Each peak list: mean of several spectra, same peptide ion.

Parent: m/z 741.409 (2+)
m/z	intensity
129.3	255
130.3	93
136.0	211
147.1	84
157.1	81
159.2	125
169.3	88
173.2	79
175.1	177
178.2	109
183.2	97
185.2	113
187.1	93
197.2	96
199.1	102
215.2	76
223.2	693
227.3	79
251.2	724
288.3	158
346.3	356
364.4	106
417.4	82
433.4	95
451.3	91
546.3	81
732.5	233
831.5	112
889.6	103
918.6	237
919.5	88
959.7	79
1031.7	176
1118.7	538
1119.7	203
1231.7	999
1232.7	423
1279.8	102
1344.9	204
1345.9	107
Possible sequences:
* HLLSLSVWEELR | 0.99
PTMs: none
Formula: C68H108N18O19
Share of listed intensity explained: 75%
Fragment assignments:
  157.1 y1-H2O
  159.2 Imm-W
  175.1 y1
  223.2 a2
  251.2 b2
  288.3 y2
  346.3 b3-H2O
  364.4 b3
  417.4 y3
  433.4 b4-H2O
  451.3 b4
  546.3 y4
  831.5 y6
  918.6 y7
  919.5 y7 isotope
  1031.7 y8
  1118.7 y9
  1119.7 y9 isotope
  1231.7 y10
  1232.7 y10 isotope
  1279.8 a11
  1344.9 y11
  1345.9 y11 isotope

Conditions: The sample material stems from Zea mays. Fragment ions were generated by HCD. Fragments were measured at unit resolution, so match them within 0.5 m/z.